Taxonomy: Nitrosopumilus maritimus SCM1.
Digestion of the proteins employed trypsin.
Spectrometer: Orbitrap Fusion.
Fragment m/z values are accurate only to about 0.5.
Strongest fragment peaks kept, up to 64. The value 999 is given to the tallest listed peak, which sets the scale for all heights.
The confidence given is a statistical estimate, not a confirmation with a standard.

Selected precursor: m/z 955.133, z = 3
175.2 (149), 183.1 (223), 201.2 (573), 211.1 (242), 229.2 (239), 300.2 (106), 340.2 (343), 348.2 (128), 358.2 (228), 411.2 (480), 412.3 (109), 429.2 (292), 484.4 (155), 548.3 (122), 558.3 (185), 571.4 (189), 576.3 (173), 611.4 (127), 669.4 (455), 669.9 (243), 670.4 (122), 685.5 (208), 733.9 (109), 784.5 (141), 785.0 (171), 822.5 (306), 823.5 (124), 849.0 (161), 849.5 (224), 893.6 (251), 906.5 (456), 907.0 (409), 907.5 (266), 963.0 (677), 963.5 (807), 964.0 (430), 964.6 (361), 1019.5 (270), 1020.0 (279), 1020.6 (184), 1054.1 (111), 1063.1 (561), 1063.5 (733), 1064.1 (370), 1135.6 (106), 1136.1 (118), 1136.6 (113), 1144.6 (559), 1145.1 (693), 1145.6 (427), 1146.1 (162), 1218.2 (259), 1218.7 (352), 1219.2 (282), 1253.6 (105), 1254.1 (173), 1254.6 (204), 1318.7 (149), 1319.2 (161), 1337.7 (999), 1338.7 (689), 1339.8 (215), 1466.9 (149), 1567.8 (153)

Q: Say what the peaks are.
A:
| m/z | ion |
|---|---|
| 175.2 | y1 |
| 484.4 | y4 |
| 571.4 | y5 |
| 685.5 | y6 |
| 822.5 | y7 |
| 893.6 | y8 |
| 1337.7 | y12 |
| 669.4 | y12++ |
| 1466.9 | y13 |
| 733.9 | y13++ |
| 1567.8 | y14 |
| 784.5 | y14++ |
| 849.0 | y15++ |
| 906.5 | y16++ |
| 963.0 | y17++ |
| 1019.5 | y18++ |
| 1063.1 | y19++ |
| 1144.6 | y20++ |
| 1218.2 | y21++ |
| 1253.6 | y22++ |
| 229.2 | b2 |
| 358.2 | b3 |
| 429.2 | b4 |
| 576.3 | b5 |
| 1054.1 | y19-H2O++ |
| 1135.6 | y20-H2O++ |
| 211.1 | b2-H2O |
| 340.2 | b3-H2O |
| 411.2 | b4-H2O |
| 558.3 | b5-H2O |
| 201.2 | a2 |
| 548.3 | a5 |
| 412.3 | b4-H2O 13C |
| 823.5 | y7 13C |
| 1338.7 | y12 13C |

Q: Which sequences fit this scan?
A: EVEAFYSILDETEPFEAAHNSPLVR
Chance of being right: 0.99

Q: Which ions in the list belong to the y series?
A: y1, y4, y5, y6, y7, y8, y12, y13, y14, y15, y16, y17, y18, y19, y20, y21 and y22.